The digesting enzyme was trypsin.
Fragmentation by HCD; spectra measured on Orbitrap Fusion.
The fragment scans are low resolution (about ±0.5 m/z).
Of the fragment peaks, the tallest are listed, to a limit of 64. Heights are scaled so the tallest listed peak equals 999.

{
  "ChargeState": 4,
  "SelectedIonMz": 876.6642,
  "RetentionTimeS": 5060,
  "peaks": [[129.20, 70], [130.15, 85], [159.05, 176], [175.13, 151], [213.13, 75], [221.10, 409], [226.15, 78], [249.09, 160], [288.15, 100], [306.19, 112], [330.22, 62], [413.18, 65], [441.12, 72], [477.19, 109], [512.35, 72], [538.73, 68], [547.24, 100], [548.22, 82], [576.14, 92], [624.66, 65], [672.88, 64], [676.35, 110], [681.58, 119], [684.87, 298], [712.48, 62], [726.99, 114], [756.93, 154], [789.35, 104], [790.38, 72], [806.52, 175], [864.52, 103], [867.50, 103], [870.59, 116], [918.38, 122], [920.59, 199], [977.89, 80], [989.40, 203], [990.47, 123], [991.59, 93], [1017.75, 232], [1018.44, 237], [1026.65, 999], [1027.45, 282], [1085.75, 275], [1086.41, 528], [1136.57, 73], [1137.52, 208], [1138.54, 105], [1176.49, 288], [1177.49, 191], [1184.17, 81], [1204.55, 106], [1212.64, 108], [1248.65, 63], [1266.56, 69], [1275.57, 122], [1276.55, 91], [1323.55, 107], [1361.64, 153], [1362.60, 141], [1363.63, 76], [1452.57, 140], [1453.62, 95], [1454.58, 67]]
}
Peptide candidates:
1. TFGFGAGREDVWEPDLDVNWGDEKAWLTHR - 0.99
Elemental formula: C159H223N43O48; Explained intensity: 40%; Order not shown by the fragments: T1-F2, F4-V11, L16-D17, N19-W20, G21-A25, W26-L27, T28-H29
Fragment matches: 175.13 -> y1; 413.18 -> y3; 712.48 -> y5; 1212.64 -> y10; 756.93 -> y12++; 806.52 -> y13++; 920.59 -> y15++; 977.89 -> y16++; 1026.65 -> y17++; 684.87 -> y17+++; 1184.17 -> y19++; 249.09 -> b2; 306.19 -> b3; 1323.55 -> b12; 1452.57 -> b13; 726.99 -> b13++; 288.15 -> b3-H2O; 221.10 -> a2; 159.05 -> imm(W); 1453.62 -> b13 isotope